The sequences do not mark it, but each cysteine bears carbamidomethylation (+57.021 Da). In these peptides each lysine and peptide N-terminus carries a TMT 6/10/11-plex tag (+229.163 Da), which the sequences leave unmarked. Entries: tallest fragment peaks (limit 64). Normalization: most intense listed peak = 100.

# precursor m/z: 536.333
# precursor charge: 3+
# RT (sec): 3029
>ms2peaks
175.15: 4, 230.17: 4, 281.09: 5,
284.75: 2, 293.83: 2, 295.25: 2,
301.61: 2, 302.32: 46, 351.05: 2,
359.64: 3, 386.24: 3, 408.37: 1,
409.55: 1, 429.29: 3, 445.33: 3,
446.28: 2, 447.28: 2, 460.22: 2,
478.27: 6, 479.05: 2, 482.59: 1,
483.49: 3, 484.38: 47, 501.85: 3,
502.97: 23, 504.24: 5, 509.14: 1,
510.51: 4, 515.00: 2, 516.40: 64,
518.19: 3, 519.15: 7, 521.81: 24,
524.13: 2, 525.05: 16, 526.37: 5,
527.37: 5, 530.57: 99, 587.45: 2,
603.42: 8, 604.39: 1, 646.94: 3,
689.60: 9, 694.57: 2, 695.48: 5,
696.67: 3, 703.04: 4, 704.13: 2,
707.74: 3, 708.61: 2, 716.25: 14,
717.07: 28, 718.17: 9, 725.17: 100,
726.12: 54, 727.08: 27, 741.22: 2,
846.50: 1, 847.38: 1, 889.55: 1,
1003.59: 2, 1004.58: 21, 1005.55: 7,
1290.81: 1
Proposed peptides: {"KTSNDAKR": "probable"}
Modified residues: only the fixed ones
Chemical formula: C60[13C]12H126N17[15N]3O20
Calculated monoisotopic mass: 1605.9771 Da
Intensity explained: 35%
Cleavages seen: 5 of 7
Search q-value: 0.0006
Species: Rattus norvegicus
Precursor neutral mass: 1605.977 Da
What each peak is: 175.15 (y1) | 603.42 (y3) | 302.32 (y3²⁺) | 359.64 (y4²⁺) | 460.22 (y6²⁺) | 587.45 (b1) | 889.55 (b4) | 445.33 (b4²⁺) | 1004.58 (b5) | 502.97 (b5²⁺) | 717.07 (b7²⁺) | 1003.59 (y7-NH3) | 501.85 (y7-H2O²⁺) | 530.57 (precursor-H2O³⁺) | 604.39 (y3+i) | 1005.55 (b5+i)

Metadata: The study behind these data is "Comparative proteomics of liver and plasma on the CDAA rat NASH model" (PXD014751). Species: Rattus norvegicus. The protease used was trypsin. The instrument in this experiment was Orbitrap Fusion Lumos; ions were fragmented by CID. Expect fragment mass errors of up to 0.5 m/z.